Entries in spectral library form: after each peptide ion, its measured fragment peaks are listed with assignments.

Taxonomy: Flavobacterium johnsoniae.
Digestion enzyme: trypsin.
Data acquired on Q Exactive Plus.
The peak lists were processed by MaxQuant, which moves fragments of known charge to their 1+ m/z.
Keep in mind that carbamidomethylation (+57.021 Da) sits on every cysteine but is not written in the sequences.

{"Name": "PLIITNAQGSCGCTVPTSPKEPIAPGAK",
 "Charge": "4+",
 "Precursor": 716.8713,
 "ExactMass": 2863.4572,
 "m_z": [199.33, 211.14, 214.07, 216.10, 272.17, 324.23, 330.18, 350.14, 362.22, 362.73, 372.22, 400.17, 427.26, 435.23, 437.31, 443.26, 455.26, 503.99, 547.81, 592.27, 635.37, 652.40, 653.40, 690.25, 708.37, 723.44, 745.89, 746.92, 827.42, 841.48, 855.45, 855.94, 921.50, 935.47, 970.52, 1030.45, 1292.71, 1292.72, 1294.73, 1391.78, 1432.76, 1709.04, 1896.85, 2014.98],
 "height": [3, 18, 3, 5, 10, 23, 4, 15, 9, 9, 38, 4, 4, 7, 13, 4, 9, 4, 10, 10, 8, 19, 20, 5, 8, 7, 7, 10, 5, 7, 35, 24, 12, 16, 22, 12, 69, 100, 10, 21, 79, 7, 6, 20],
 "label": ["", "b2", "", "int TN", "", "b3", "", "", "", "", "y4", "", "", "", "b4", "y5", "", "", "y11 2+", "", "b6-NH3", "b6", "y7", "", "", "b7", "", "y15 2+", "", "", "y17 2+", "", "", "y18 2+", "", "", "", "y13", "", "y14", "", "", "", ""]}
Confidence in the match: 0.99

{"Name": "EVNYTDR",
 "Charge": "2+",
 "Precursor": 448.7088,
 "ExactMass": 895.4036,
 "m_z": [70.07, 71.09, 72.08, 73.05, 75.04, 84.04, 84.08, 85.10, 86.10, 87.06, 88.04, 91.06, 92.06, 93.05, 101.07, 102.05, 112.09, 114.07, 129.07, 129.10, 130.10, 136.08, 138.09, 147.11, 149.02, 149.04, 150.04, 151.04, 167.03, 167.05, 168.05, 169.05, 175.12, 183.11, 201.12, 207.11, 211.11, 223.06, 225.04, 225.06, 227.04, 229.12, 290.14, 325.15, 327.98, 342.02, 343.01, 344.01, 345.99, 358.06, 359.03, 360.03, 361.02, 362.02, 391.19, 430.09, 432.08, 432.22, 554.25, 651.27, 668.30, 679.27],
 "height": [2, 2, 15, 12, 2, 6, 3, 2, 3, 4, 1, 28, 3, 6, 1, 4, 1, 2, 1, 3, 5, 8, 1, 3, 9, 5, 2, 3, 2, 10, 6, 8, 9, 20, 16, 2, 5, 4, 3, 2, 3, 3, 5, 7, 2, 3, 6, 13, 3, 1, 3, 20, 42, 100, 15, 2, 7, 2, 11, 8, 20, 2],
 "label": ["", "", "imm(V)", "", "", "imm(E-H2O)", "", "", "", "imm(N)", "imm(D)", "", "", "", "", "a1", "imm(R-NH3)", "", "", "", "", "imm(Y)", "", "", "", "", "", "", "", "", "", "", "y1", "", "a2", "", "b2-H2O", "", "", "", "", "b2", "y2", "b3-H2O", "", "", "", "", "", "", "", "", "", "", "y3", "", "", "", "y4", "y5-NH3", "y5", ""]}
Confidence in the match: 0.99